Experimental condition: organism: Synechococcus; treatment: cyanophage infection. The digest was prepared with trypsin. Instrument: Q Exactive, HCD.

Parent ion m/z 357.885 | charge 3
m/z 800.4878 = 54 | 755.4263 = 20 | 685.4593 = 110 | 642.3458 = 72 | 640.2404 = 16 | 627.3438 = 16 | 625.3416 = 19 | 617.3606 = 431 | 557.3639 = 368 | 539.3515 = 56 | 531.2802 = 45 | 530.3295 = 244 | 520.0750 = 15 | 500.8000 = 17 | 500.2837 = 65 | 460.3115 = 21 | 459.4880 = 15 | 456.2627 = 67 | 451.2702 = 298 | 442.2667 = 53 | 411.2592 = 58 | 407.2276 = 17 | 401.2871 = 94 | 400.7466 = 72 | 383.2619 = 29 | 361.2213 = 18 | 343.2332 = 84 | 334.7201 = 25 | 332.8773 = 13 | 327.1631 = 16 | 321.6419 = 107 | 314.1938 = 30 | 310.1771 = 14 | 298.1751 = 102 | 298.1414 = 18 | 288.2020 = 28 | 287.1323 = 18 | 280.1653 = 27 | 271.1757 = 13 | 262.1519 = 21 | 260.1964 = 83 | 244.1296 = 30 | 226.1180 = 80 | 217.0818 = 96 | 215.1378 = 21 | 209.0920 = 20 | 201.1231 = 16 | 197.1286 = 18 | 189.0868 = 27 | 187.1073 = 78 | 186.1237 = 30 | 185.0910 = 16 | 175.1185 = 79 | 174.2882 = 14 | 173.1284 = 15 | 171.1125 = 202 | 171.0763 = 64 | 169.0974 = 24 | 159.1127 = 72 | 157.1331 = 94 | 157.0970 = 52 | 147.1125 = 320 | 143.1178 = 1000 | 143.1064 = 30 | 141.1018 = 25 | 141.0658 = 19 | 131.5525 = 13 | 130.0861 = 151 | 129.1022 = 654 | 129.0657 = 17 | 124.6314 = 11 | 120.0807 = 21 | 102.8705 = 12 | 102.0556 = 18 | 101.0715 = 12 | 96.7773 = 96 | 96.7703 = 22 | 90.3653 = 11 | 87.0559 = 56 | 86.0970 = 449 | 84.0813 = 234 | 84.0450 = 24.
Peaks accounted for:
mz,ion
147.1125,y1 +K
260.1964,y2 +I
460.3115,y4 +SL
557.3639,y5 +P
685.4593,y6 +K
343.2332,y6^2
800.4878,y7 +D
400.7466,y7^2
451.2702,y8^2 +T
500.8000,y9^2 +V
171.1125,b2 +AV
129.1022,y1-H2O
130.0861,y1-NH3
539.3515,y5-H2O
334.7201,y6-NH3^2
442.2667,y8-H2O^2
143.1178,a2
157.0970,PS-CO internal
173.1284,VT-CO internal
185.0910,PS internal
189.0868,TD-CO internal
201.1231,VT internal
217.0818,TD internal
244.1296,DK internal
280.1653,PSL-H2O internal
298.1751,PSL internal
411.2592,PSLI internal
84.0813,immonium K-NH3
86.0970,immonium L/I
Putative IDs: {"AVTDKPSLIK": 0.70, "AVTDKPSIIK": 0.30}
Leucine and isoleucine cannot be told apart here.